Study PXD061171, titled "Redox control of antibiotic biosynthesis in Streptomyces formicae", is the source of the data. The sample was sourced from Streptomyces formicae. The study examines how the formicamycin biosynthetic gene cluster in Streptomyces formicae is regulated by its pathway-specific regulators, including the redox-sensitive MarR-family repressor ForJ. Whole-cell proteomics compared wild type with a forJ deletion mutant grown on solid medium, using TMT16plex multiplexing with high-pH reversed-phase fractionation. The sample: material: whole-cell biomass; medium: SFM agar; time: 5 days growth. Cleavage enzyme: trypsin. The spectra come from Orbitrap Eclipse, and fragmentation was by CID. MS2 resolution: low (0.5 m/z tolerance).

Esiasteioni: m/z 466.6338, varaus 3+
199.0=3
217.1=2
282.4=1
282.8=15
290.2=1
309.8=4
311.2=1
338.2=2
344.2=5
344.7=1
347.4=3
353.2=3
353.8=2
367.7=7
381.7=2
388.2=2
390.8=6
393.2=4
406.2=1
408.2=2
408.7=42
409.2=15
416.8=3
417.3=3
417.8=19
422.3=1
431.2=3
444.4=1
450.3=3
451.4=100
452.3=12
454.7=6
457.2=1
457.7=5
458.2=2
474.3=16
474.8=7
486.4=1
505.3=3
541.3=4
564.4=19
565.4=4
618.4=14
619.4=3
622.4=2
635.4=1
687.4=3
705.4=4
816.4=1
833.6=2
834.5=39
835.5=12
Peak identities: 451.4 [y1+]; 564.4 [y2+]; 282.8 [y2++]; 347.4 [y3++]; 390.8 [y4++]; 505.3 [b2+]; 618.4 [b3+]; 705.4 [b4+]; 353.2 [b4++]; 834.5 [b5+]; 417.8 [b5++]; 474.3 [b6++]; 687.4 [b4-H2O+]; 344.2 [b4-H2O++]; 408.7 [b5-H2O++]; 452.3 [y1+ iso1]; 565.4 [y2+ iso1]; 619.4 [b3+ iso1]; 835.5 [b5+ iso1]
Peptide: [TMTpro]-TVLSEIK[TMTpro], secure
Chemical formula: C51[13C]14H114N10[15N]4O18
Calculated monoisotopic mass: 1396.8787 Da
Mass error: +0.6 ppm
Intensity explained: 77%
Cleavages seen: 5 of 6
Order not shown by the fragments: T1-V2